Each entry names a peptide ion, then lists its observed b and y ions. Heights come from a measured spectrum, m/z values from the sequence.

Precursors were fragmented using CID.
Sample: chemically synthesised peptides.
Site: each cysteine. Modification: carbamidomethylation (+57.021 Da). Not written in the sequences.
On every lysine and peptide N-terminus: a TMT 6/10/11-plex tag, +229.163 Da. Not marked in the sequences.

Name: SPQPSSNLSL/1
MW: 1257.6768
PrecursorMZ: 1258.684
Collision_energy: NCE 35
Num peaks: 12
446.261 1 y4
533.293 2 y5
542.314 49 b3
639.366 2 b4
717.378 63 y7
726.398 15 b5
813.430 16 b6
845.436 2 y8
927.473 61 b7
942.489 100 y9
1040.557 87 b8
1127.589 67 b9

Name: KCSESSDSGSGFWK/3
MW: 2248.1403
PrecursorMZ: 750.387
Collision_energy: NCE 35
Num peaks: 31
294.218 1 b1^2+
374.233 2 b2^2+
376.276 14 y1
417.749 4 b3^2+
482.270 12 b4^2+
525.786 7 b5^2+
556.782 1 y8^2+
562.355 23 y2
569.302 3 b6^2+
587.428 2 b1
626.816 100 b7^2+
670.332 15 b8^2+
698.843 17 b9^2+
708.336 5 y11^2+
709.423 10 y3
742.359 4 b10^2+
766.445 13 y4
770.869 17 b11^2+
831.867 3 y13^2+
844.404 20 b12^2+
853.477 8 y5
910.498 9 y6
937.443 9 b13^2+
963.533 1 b4
997.530 36 y7
1050.565 3 b5
1112.557 5 y8
1199.589 4 y9
1252.624 2 b7
1286.621 4 y10
1662.727 1 y13

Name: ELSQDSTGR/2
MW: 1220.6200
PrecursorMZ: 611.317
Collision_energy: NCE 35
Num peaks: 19
175.119 2 y1
232.140 1 y2
268.127 2 y5^2+
332.156 1 y6^2+
333.188 1 y3
359.213 16 b1
420.220 83 y4
432.215 1 y8^2+
472.297 13 b2
535.247 3 y5
559.329 10 b3
663.306 3 y6
687.387 8 b4
750.338 13 y7
802.414 100 b5
863.422 17 y8
889.446 7 b6
990.494 5 b7
1047.516 7 b8

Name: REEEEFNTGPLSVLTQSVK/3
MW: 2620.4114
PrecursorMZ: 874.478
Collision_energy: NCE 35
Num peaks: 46
322.682 1 b3^2+
376.276 44 y1
386.271 3 b1
452.787 6 y6^2+
475.344 29 y2
515.314 3 b2
545.837 2 y8^2+
562.376 58 y3
582.280 7 b7^2+
602.379 2 y9^2+
632.804 8 b8^2+
644.357 6 b3
650.906 2 y10^2+
679.416 2 y11^2+
709.841 12 b10^2+
729.940 2 y12^2+
766.383 2 b11^2+
773.399 1 b4
786.962 3 y13^2+
791.482 100 y5
809.899 55 b12^2+
859.433 16 b13^2+
860.496 38 y14^2+
902.442 16 b5
904.567 74 y6
915.975 61 b14^2+
966.499 30 b15^2+
1003.635 22 y7
1030.529 23 b16^2+
1049.510 6 b6
1054.060 1 y17^2+
1074.045 45 b17^2+
1090.667 21 y8
1123.579 36 b18^2+
1163.553 8 b7
1203.751 3 y9
1264.601 7 b8
1300.804 6 y10
1321.622 12 b9
1357.825 5 y11
1458.873 1 y12
1531.759 4 b11
1618.791 2 b12
1717.859 5 b13
1719.984 2 y14
1830.943 3 b14

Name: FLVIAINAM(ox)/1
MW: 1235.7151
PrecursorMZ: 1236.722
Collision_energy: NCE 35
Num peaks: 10
377.239 4 b1
490.323 10 b2
589.391 20 b3
702.475 22 b4
747.407 54 y7
773.512 33 b5
860.491 100 y8
886.596 26 b6
1000.639 9 b7
1071.676 12 b8

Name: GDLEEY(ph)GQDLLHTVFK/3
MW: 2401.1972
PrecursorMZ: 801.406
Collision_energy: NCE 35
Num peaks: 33
287.192 1 b1
376.276 27 y1
402.219 25 b2
430.763 26 y5^2+
487.305 3 y6^2+
515.303 10 b3
523.344 94 y2
543.847 17 y7^2+
622.413 69 y3
644.345 21 b4
665.390 2 y9^2+
693.901 5 y10^2+
723.460 100 y4
773.388 37 b5
815.416 2 y11^2+
840.379 36 b12^2+
860.519 48 y5
879.937 4 y12^2+
890.903 35 b13^2+
940.437 19 b14^2+
944.458 2 y13^2+
973.603 11 y6
1001.000 30 y14^2+
1013.972 17 b15^2+
1016.418 23 b6
1058.514 3 y15^2+
1073.439 11 b7
1086.687 5 y7
1201.714 9 y8
1316.525 45 b9
1386.794 1 y10
1429.609 20 b10
1542.693 41 b11

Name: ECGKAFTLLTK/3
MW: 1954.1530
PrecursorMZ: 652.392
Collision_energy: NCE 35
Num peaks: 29
188.642 2 y1^2+
359.213 18 b1
376.276 53 y1
402.773 2 y5^2+
467.265 25 b4^2+
476.307 6 y6^2+
477.323 65 y2
502.784 45 b5^2+
511.826 19 y7^2+
519.243 11 b2
576.265 83 b3
590.407 59 y3
626.842 60 b7^2+
683.384 100 b8^2+
690.455 7 y8^2+
703.492 38 y4
718.966 17 y9^2+
739.926 50 b9^2+
790.450 32 b10^2+
798.981 76 y10^2+
804.539 39 y5
933.523 3 b4
951.608 15 y6
1004.560 7 b5
1022.645 11 y7
1151.628 4 b6
1252.676 3 b7
1365.760 4 b8
1478.844 3 b9

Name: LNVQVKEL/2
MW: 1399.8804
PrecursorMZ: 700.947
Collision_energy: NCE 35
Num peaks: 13
343.254 20 b1
457.297 27 b2
529.824 4 y7^2+
556.366 22 b3
570.879 30 b6^2+
618.402 27 y3
635.400 100 b7^2+
684.424 27 b4
717.471 16 y4
783.493 17 b5
845.529 24 y5
944.598 15 y6
1058.641 37 y7

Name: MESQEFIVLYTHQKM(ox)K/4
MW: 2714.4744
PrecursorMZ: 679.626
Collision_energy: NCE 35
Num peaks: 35
361.211 5 b1
376.276 12 y1
382.567 5 y5^3+
416.250 5 y6^3+
440.788 5 y3^2+
470.604 7 y7^3+
490.253 10 b2
504.817 19 y4^2+
508.299 17 y8^3+
523.311 5 y2
541.322 31 y9^3+
573.347 45 y5^2+
577.285 5 b3
579.016 12 y10^3+
623.871 50 y6^2+
628.039 7 y11^3+
671.053 7 y12^3+
705.344 100 b4
731.731 14 b14^3+
742.750 2 y14^3+
761.944 95 y8^2+
780.743 12 b15^3+
811.479 88 y9^2+
834.386 62 b5
854.434 19 b12^2+
868.021 31 y10^2+
880.569 2 y3
918.464 10 b13^2+
941.555 14 y11^2+
981.455 50 b6
1006.076 5 y12^2+
1094.539 21 b7
1097.093 5 b14^2+
1193.607 14 b8
1306.691 2 b9

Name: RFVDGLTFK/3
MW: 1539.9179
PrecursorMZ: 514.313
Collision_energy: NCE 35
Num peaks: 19
193.639 2 b1^2+
262.176 1 y2^2+
267.173 2 b2^2+
312.700 2 y3^2+
316.708 1 b3^2+
374.221 100 b4^2+
376.276 15 y1
402.732 8 b5^2+
459.274 13 b6^2+
504.800 1 y7^2+
509.798 4 b7^2+
523.344 13 y2
583.332 4 b8^2+
624.392 10 y3
737.476 1 y4
747.435 2 b4
794.497 24 y5
804.457 1 b5
917.541 1 b6

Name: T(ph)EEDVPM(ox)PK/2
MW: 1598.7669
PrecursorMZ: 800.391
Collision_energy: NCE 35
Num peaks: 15
376.276 5 y1
411.184 11 b1
473.328 47 y2
540.227 7 b2
620.364 3 y3
669.269 15 b3
717.417 100 y4
784.296 75 b4
816.485 54 y5
883.365 96 b5
931.512 11 y6
980.418 2 b6
1060.555 10 y7
1127.453 16 b7
1189.597 15 y8

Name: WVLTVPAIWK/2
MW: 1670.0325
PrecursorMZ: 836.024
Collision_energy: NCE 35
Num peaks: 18
376.276 22 y1
416.250 26 b1
515.318 33 b2
562.355 34 y2
628.402 32 b3
675.439 14 y3
729.450 46 b4
746.476 5 y4
828.518 12 b5
843.529 100 y5
925.571 1 b6
942.597 22 y6
996.608 5 b7
1043.645 31 y7
1109.692 9 b8
1156.729 34 y8
1255.798 23 y9
1295.771 8 b9